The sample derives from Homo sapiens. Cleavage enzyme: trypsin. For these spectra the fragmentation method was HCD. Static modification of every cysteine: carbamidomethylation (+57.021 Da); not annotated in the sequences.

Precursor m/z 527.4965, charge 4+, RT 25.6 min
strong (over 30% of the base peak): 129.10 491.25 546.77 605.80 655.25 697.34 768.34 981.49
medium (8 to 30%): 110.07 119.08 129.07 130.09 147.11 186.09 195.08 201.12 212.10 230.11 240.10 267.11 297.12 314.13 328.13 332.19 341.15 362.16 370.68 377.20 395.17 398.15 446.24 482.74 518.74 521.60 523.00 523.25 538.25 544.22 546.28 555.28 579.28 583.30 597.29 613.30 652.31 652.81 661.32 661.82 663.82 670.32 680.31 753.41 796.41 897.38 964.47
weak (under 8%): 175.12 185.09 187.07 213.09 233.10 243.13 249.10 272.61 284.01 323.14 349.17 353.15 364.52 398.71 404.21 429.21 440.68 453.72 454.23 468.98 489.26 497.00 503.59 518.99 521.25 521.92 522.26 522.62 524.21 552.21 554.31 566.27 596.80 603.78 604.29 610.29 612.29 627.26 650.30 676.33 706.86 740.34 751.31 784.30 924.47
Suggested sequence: MEHEQIETQGQVNHNGQK, 99%
Chemical formula: C85H135N29O32S
Error: +1.0 ppm
Bonds covered: 13 of 17
Protein: ADP-ribosylation factor-like protein 13B (ARL13B, Q3SXY8)
Residues: 293-310
Taxon: Homo sapiens
Peak labels:
mz,ion
110.07,immonium H
129.10,y1-H2O+
130.09,y1-NH3+
147.11,y1+
186.09,int. QG
212.10,int. TQ-H2O
230.11,int. TQ
233.10,a2+
243.13,int. IE
249.10,int. EH-H2O
267.11,int. EH
328.13,b5++
332.19,y3+
349.17,y6++
395.17,int. HEQ
398.15,b3+
398.71,y7++
404.21,y11+++
429.21,y4-NH3+
440.68,b7-NH3++
446.24,y4+
454.23,y8-NH3++
482.74,y9-NH3++
491.25,y9++
523.00,precursor-H2O++++
523.25,precursor-NH3++++
524.21,int. EHEQ
546.77,y10-NH3++
555.28,y10++
566.27,y5-NH3+
583.30,y5+
596.80,y11-H2O++
597.29,y11-NH3++
605.80,y11++
655.25,b5+
661.32,y12-H2O++
661.82,y12-H2O++ 13C
670.32,y12++
680.31,y6-NH3+
697.34,y6+
740.34,a6+
751.31,b6-NH3+
768.34,b6+
796.41,y7+
897.38,b7+
924.47,y8+
964.47,y9-NH3+
981.49,y9+